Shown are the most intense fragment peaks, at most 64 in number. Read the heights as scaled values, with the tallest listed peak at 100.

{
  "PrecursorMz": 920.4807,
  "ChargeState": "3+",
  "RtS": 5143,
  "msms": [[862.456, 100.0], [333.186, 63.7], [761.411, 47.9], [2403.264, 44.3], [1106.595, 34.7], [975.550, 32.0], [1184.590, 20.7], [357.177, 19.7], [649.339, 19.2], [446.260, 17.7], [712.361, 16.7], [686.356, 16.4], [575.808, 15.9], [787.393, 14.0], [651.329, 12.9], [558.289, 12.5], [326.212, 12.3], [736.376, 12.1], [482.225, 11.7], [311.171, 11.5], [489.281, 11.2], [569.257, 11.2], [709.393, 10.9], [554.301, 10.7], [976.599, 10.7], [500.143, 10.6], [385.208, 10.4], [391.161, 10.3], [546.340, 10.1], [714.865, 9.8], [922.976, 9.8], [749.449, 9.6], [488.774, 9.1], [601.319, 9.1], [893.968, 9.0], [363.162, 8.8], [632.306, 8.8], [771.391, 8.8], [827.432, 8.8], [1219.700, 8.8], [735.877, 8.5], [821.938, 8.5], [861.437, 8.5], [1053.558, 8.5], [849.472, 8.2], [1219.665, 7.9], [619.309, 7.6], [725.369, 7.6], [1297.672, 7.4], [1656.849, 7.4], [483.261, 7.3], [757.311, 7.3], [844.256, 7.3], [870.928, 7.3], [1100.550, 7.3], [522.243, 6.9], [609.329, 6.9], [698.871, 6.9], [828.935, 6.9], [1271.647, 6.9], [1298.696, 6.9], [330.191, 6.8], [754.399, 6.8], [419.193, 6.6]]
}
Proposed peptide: EAGVPDGVINVVFGDALMITDTVLASR - strong
PTMs: none | Calculated mass: 2758.4211 Da | Error: -0.3 ppm | Matched intensity: 44% | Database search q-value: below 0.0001 | Measured neutral mass: 2758.420 Da
Interpreted peaks: {"333.19": "y3", "357.18": "b4", "385.21": "int. DGVI", "391.16": "int. FGDA", "419.19": "int. VFGD", "569.26": "b6", "761.41": "y7", "862.46": "y8", "975.55": "y9", "1106.60": "y10", "1219.67": "y11", "1271.65": "y25-NH3++", "1297.67": "b13", "2403.26": "y23"}

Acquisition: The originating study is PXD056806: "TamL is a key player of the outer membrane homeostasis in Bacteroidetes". Material from Flavobacterium johnsoniae was analysed. enzyme=trypsin. Mass spectrometer: timsTOF Pro.